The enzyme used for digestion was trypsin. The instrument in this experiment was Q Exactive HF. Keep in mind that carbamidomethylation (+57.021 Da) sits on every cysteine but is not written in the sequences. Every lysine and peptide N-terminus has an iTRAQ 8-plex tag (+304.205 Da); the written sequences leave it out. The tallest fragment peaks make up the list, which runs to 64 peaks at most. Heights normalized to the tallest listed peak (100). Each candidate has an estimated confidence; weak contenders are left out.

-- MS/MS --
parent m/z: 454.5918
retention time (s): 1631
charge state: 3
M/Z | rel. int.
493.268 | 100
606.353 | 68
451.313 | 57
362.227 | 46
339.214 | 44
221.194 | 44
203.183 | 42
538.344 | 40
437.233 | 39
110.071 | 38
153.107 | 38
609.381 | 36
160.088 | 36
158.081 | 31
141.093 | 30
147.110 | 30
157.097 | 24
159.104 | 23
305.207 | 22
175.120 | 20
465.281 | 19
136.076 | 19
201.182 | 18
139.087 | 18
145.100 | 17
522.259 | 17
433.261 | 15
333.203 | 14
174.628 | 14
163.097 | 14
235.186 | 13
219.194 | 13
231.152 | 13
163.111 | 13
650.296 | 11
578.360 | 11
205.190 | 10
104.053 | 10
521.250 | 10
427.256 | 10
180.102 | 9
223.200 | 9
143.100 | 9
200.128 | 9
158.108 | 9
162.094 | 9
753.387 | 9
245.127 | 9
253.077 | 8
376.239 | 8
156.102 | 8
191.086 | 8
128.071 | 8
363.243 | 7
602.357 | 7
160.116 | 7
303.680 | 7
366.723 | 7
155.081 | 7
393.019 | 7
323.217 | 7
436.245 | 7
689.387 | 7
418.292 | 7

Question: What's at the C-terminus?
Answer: Lysine (K).

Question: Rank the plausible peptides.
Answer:
* GMLM[Oxidation]ASK (99%)

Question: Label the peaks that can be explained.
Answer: 104.053 = imm M; 305.207 = intact tag; 362.227 = b1; 433.261 = prec-CH4SO^3+; 451.313 = y1; 493.268 = b2; 538.344 = y2; 578.360 = a3; 606.353 = b3; 609.381 = y3; 689.387 = b4-CH4SO; 753.387 = b4

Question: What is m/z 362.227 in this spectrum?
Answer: Peak m/z 362.227 -> b1: the first residue (G), charge 1+.

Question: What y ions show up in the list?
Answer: y1, y2 and y3.

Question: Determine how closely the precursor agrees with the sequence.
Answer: Theoretical m/z = 454.5962, thus error = -9.7 ppm.

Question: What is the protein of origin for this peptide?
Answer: Sphingomyelin phosphodiesterase (C7M84_010763, A0A423T323), residues 152 to 158.